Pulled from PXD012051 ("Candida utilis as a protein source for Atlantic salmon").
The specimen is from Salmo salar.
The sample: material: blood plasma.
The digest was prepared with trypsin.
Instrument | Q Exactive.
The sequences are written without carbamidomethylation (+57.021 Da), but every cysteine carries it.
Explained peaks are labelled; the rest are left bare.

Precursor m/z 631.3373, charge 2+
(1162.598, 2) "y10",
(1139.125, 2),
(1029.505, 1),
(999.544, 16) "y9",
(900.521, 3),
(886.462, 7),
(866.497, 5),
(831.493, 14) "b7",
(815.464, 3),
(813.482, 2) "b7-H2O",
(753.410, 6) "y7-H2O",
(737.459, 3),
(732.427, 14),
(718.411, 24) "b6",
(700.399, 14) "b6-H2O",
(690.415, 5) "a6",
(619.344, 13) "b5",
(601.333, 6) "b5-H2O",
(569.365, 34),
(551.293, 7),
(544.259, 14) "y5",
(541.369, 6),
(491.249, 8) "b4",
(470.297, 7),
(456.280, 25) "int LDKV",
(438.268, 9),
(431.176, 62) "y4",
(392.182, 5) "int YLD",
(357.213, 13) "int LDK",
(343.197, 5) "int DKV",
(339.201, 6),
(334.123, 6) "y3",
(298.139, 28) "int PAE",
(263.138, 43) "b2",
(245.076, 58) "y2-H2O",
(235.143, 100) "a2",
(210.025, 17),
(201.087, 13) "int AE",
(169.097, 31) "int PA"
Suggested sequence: VYLDKVLPAED - 0.99
Modified residues: none; Elemental formula: C58H92N12O19; Monoisotopic mass: 1260.6602 Da; Mass error: -0.1 ppm; Matched intensity: 81%; Bonds covered: 7 of 10; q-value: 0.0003; Protein's organism: Salmo salar